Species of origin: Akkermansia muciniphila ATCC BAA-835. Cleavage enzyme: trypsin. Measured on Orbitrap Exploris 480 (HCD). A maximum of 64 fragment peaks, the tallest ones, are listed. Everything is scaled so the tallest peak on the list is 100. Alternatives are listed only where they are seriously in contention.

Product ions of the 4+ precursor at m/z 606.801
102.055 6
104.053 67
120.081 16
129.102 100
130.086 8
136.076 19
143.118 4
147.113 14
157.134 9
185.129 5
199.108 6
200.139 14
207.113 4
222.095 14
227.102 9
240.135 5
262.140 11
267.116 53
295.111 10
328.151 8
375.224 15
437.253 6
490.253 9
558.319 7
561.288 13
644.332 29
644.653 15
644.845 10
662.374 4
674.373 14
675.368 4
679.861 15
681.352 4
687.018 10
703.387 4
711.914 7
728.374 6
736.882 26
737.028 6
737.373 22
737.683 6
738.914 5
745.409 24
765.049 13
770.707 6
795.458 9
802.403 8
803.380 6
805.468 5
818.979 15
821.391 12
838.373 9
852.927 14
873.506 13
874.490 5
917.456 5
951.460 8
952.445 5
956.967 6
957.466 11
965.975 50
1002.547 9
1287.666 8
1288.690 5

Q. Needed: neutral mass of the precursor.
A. By the relation M = (m/z − 1.00728) × 4, M is 2423.175 Da.

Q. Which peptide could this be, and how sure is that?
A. MYAKPETMNAGDLEKALADLDK
Certainty: very strong

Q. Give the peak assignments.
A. imm(E) 102.055, imm(M) 104.053, y1-H2O 129.102, y1-NH3 130.086, imm(Y) 136.076, y1 147.113, internal AL-CO 157.134, internal AL 185.129, internal PE-CO 199.108, internal AK 200.139, internal PE 227.102, y2 262.140, a2 267.116, b2 295.111, internal PET 328.151, y3 375.224, y8^2+ 437.253, y4 490.253, y10^2+ 558.319, y5 561.288, y6 674.373, y13^2+ 679.861, y19^3+ 687.018, y14^2+ 736.882, y7 745.409, y21^3+ 765.049, y15^2+ 802.403, b7-H2O 803.380, b7 821.391, y16^2+ 852.927, y8 873.506, y17^2+ 917.456, y18-H2O^2+ 956.967, y18-NH3^2+ 957.466, y18^2+ 965.975, y9 1002.547

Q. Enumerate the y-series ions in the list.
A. y1, y2, y3, y4, y5, y6, y7, y8, y9, y10, y13, y14, y15, y16, y17, y18, y19 and y21.

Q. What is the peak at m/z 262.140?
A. The identity of the m/z 262.140 peak is y2: the last 2 residues (DK), charge 1+.

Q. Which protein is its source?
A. Uncharacterized protein (Amuc_1473, B2UL22), residues 82 to 103.